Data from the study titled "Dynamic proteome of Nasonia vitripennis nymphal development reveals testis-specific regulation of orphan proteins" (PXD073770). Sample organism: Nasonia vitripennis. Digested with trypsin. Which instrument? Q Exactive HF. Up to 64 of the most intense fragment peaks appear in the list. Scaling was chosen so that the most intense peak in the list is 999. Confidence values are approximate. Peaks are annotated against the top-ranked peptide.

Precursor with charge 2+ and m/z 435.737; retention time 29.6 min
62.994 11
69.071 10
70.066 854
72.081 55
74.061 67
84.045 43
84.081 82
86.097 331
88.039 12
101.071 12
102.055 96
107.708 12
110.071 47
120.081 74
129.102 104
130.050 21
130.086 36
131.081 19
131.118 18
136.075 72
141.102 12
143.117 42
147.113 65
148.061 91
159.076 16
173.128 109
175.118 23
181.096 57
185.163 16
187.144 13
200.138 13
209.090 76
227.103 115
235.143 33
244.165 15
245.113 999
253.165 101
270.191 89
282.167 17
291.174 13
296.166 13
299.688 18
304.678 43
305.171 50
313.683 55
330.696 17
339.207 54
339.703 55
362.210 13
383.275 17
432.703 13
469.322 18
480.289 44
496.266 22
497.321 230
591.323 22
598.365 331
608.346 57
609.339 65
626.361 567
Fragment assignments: 70.066: Imm-P | 84.045: Imm-E-H2O | 86.097: Imm-L/I | 102.055: Imm-E | 130.050: y1-H2O | 148.061: y1 | 227.103: y2-H2O | 245.113: y2 | 253.165: b2-NH3 | 270.191: b2 | 304.678: b5-H2O^2 | 305.171: b5-NH3^2 | 313.683: b5^2 | 362.210: b6^2 | 383.275: b3 | 469.322: a4 | 480.289: b4-NH3 | 497.321: b4 | 598.365: a5 | 608.346: b5-H2O | 609.339: b5-NH3 | 626.361: b5
Putative peptide: LRLNEPE 99%
PTMs: none; Monoisotopic mass: 869.4607 Da; Intensity explained: 76%; Protein's organism: Nasonia vitripennis; Residues the ladder does not order: L1-R2